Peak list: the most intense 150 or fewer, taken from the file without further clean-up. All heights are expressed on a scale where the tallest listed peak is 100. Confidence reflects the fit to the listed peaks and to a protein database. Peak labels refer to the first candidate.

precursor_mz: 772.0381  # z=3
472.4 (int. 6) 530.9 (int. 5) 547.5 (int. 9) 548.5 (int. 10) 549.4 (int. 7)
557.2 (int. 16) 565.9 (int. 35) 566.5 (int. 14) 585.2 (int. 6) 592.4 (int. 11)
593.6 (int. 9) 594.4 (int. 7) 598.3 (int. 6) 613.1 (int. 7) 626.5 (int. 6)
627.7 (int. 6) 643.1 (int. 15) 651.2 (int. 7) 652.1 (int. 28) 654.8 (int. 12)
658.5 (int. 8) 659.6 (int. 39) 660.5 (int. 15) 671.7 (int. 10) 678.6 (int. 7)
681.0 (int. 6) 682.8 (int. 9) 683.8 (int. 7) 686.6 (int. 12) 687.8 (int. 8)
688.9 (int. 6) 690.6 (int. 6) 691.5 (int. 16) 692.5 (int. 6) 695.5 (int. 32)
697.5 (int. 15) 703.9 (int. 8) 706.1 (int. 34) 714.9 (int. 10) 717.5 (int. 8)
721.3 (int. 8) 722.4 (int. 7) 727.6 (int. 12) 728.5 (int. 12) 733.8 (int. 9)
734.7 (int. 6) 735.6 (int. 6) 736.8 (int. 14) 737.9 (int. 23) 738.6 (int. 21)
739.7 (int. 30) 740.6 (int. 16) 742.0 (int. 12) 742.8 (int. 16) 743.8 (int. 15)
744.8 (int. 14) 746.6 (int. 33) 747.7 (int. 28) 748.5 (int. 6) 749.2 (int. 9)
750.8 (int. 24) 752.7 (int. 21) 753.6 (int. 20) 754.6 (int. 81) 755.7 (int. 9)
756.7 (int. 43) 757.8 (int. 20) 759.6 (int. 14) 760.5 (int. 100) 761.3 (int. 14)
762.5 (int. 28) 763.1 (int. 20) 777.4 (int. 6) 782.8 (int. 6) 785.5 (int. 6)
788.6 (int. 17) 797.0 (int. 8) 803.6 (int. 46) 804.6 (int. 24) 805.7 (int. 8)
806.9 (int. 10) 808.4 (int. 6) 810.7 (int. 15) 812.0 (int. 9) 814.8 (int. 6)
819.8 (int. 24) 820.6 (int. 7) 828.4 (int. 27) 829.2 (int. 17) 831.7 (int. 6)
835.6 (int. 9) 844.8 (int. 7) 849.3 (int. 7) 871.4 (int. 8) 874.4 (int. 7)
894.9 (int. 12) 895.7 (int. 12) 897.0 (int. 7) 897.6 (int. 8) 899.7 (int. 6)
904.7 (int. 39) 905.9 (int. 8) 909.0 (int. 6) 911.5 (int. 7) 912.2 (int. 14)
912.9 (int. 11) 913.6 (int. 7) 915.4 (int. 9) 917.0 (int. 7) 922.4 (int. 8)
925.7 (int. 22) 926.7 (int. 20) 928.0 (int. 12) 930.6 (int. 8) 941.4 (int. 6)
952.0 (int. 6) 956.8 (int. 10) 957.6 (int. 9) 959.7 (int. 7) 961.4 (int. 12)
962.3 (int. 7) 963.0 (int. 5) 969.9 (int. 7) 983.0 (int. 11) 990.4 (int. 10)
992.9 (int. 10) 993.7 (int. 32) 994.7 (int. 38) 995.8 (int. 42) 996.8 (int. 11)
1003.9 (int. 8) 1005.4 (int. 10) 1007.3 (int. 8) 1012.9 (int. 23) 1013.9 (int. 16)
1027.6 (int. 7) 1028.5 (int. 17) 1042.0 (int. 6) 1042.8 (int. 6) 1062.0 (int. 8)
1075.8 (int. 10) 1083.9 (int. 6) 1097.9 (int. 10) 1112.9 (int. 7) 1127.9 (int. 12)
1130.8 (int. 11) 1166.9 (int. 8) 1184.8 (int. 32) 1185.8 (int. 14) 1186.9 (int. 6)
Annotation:
803.6,y8
756.7,b13^2+
659.6,y6
904.7,y9
994.7,b8-18
565.9,y11^2+
706.1,b12^2+
746.6,y7
1184.8,b10
695.5,y14^2+
739.7,b6
652.1,y13^2+
804.6,y8 isotope
925.7,b7
788.6,y15^2+
740.6,b6 isotope
660.5,y6 isotope
1185.8,b10 isotope
1127.9,b9
1130.8,y11
905.9,y9 isotope
ID: LLEHVFWSN[Deamidated]GPETGSPSVDNK
Certainty: 95%
Alternative assignments: none
PTMs: deamidation on N9; Formula: C103H152N26O35; Precursor mass error: +0.5 ppm; Intensity explained: 27%; Bonds covered: 9 of 20; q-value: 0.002

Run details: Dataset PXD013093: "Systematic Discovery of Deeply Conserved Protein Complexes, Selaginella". The analysed material came from Selaginella moellendorffii. Sample details: run type: fraction series; material: green tissue; extract: native protein extract, size exclusion chromatography; fraction: SEC fraction 30. The protease used was trypsin. MS used: Orbitrap Fusion Lumos. Fragment m/z values are accurate only to about 0.5.